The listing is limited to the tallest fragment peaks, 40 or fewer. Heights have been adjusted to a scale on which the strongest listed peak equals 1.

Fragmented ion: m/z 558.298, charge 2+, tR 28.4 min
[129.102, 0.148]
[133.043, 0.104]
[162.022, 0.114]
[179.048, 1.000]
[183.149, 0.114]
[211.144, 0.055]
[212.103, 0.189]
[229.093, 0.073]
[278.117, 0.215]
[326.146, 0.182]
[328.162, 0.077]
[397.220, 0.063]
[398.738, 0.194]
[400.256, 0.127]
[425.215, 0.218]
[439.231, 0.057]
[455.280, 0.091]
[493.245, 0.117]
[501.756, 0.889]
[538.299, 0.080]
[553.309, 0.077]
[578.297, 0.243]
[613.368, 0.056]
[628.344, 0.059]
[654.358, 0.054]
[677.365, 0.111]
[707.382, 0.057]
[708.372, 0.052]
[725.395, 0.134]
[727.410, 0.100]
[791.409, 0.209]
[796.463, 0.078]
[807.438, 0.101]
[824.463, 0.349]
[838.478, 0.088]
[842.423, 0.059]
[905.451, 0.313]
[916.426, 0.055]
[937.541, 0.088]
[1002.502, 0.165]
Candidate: IPNNVKTAVC[+57.0215] - weak, 50% / LPNNVKTAVC[+57.0215] - weak, 50%
The I/L forms fit the peaks equally well.
What each peak is (first sequence): 179.048: y1 +C[+57.0215], 278.117: y2 +V, 578.297: y5 +KTA, 677.365: y6 +V, 791.409: y7 +N, 905.451: y8 +N, 1002.502: y9 +P, 501.756: y9(2+), 211.144: b2 +IP, 439.231: b4 +NN, 538.299: b5 +V, 838.478: b8 +KTA, 937.541: b9 +V, 493.245: y9-17(2+), 183.149: a2, 212.103: internal PN, 229.093: internal NN, 326.146: internal PNN, 328.162: internal NNV, 400.256: internal VKTA, 425.215: internal PNNV, 553.309: internal PNNVK, 654.358: internal PNNVKT, 133.043: imm C(cam)

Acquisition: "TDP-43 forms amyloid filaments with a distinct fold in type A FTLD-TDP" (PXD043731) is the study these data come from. The biological source of the sample is Homo sapiens. Digestion protease: chymotrypsin. MS2 spectra: HCD, acquired on Orbitrap Eclipse.